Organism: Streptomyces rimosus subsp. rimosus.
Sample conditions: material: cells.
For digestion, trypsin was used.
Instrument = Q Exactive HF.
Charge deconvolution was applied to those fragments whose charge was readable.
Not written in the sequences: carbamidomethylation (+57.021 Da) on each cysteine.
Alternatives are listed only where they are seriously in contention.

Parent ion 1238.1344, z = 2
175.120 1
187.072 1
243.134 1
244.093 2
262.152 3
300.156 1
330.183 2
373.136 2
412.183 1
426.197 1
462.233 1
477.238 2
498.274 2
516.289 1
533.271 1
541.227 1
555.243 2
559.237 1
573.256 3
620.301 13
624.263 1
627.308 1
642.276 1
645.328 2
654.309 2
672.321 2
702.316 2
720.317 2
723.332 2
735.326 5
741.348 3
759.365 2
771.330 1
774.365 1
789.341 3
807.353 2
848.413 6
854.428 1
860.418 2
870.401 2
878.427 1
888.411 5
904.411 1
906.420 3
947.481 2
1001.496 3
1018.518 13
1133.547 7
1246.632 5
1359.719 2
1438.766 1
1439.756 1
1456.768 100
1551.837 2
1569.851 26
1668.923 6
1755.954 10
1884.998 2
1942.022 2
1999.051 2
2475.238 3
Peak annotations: 175.120 = y1; 187.072 = internal-EG; 243.134 = internal-LE; 244.093 = internal-EGG; 262.152 = y2; 300.156 = internal-LEG; 330.183 = b3-H2O; 373.136 = internal-EGGE; 462.233 = y4; 477.238 = b4; 533.271 = y5; 620.301 = y6; 702.316 = b7-H2O; 720.317 = b7; 735.326 = y7; 789.341 = b8-H2O; 807.353 = b8; 848.413 = y8; 878.427 = a9; 888.411 = b9-H2O; 906.420 = b9; 947.481 = y9; 1001.496 = b10-H2O; 1018.518 = y10; 1133.547 = y11; 1246.632 = y12; 1359.719 = y13; 1438.766 = y14-H2O; 1439.756 = b14-H2O; 1456.768 = y14; 1551.837 = y15-H2O; 1569.851 = y15; 1668.923 = y16; 1755.954 = y17; 1884.998 = y18; 1942.022 = y19; 1999.051 = y20
Call: FSLEGGESVIPLLDAVIDSAAESR (high)
Modifications: none
Elemental formula: C108H175N27O39
Mass error: +0.1 ppm
Bond coverage: 19 of 23
Species: Streptomyces rimosus
Observed mass: 2474.254 Da
Order taken from the database: F1-E4, A21-E22